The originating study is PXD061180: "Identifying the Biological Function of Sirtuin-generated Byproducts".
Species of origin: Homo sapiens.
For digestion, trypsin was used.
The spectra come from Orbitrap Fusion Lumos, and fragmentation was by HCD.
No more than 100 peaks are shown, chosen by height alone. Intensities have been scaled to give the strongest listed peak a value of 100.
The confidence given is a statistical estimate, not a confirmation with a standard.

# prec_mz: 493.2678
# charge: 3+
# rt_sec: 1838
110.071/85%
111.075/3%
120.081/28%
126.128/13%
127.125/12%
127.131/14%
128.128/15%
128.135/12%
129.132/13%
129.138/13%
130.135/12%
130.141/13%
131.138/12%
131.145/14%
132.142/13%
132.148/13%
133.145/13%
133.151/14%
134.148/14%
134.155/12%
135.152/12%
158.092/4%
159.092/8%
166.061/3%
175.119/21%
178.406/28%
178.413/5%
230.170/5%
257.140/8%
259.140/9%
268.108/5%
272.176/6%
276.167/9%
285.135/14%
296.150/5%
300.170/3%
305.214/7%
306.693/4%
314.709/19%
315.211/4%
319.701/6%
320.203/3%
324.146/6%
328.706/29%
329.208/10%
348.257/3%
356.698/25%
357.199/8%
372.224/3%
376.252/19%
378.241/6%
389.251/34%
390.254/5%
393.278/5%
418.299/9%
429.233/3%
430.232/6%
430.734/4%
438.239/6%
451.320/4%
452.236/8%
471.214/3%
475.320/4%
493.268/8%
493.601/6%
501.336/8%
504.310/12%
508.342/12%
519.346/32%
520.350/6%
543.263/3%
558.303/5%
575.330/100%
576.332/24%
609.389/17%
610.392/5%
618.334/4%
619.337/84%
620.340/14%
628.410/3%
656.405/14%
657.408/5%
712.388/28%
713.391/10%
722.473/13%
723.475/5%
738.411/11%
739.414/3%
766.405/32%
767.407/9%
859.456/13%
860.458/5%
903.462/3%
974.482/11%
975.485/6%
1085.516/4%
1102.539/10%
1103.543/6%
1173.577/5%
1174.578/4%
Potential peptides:
1) [+304.2071]-AQDFHWLTR, very strong, 99%
Mods: a TMTpro tag on the N-terminus | Calculated mass: 1476.7798 Da | Mass error: +1.2 ppm | Intensity explained: 77% | Bond coverage: 8 of 8 | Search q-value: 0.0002 | Species: Homo sapiens | Precursor neutral mass: 1476.782 Da | Order taken from the database: none
Annotation: 110.071 is immonium H | 111.075 is immonium H isotope | 120.081 is immonium F | 126.128 is tag reporter | 127.125 is tag reporter | 127.131 is tag reporter | 128.128 is tag reporter | 128.135 is tag reporter | 129.132 is tag reporter | 129.138 is tag reporter | 130.135 is tag reporter | 130.141 is tag reporter | 131.138 is tag reporter | 131.145 is tag reporter | 132.142 is tag reporter | 132.148 is tag reporter | 133.145 is tag reporter | 133.151 is tag reporter | 134.148 is tag reporter | 134.155 is tag reporter | 135.152 is tag reporter | 158.092 is y1-NH3 | 159.092 is immonium W | 175.119 is y1 | 257.140 is int. FH-CO | 259.140 is y2-NH3 | 272.176 is int. WL-CO | 276.167 is y2 | 285.135 is int. FH | 296.150 is int. HW-CO | 300.170 is int. WL | 305.214 is tag ion | 324.146 is int. HW | 348.257 is a1 | 356.698 is y5++ | 357.199 is y5++ isotope | 372.224 is y3-NH3 | 376.252 is b1 | 389.251 is y3 | 390.254 is y3 isotope | 430.232 is y6++ | 430.734 is y6++ isotope | 452.236 is b5++ | 471.214 is int. FHW | 493.268 is parent+++ | 493.601 is parent+++ isotope | 504.310 is b2 | 543.263 is y8-NH3++ | 558.303 is y4-NH3 | 575.330 is y4 | 576.332 is y4 isotope | 619.337 is b3 | 620.340 is b3 isotope | 712.388 is y5 | 713.391 is y5 isotope | 738.411 is a4 | 739.414 is a4 isotope | 766.405 is b4 | 767.407 is b4 isotope | 859.456 is y6 | 860.458 is y6 isotope | 903.462 is b5 | 974.482 is y7 | 975.485 is y7 isotope | 1085.516 is y8-NH3 | 1102.539 is y8 | 1103.543 is y8 isotope